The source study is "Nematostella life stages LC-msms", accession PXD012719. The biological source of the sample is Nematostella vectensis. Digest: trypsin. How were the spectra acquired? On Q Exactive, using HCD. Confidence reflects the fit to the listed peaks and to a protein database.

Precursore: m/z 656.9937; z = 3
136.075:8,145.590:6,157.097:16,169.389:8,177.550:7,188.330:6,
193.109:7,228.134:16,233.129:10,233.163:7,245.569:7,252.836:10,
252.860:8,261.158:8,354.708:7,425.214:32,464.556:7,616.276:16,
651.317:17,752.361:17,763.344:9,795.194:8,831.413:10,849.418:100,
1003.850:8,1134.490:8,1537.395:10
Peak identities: y8 at 849.418, y8(2+) at 425.214, y6 at 651.317, y7 at 752.361, b2 at 228.134, b1 at 157.097, b5 at 616.276, y8-18 at 831.413, b6 at 763.344
Candidate: [+43.0058]-LAMQEFMLLPTGASNFR (40%)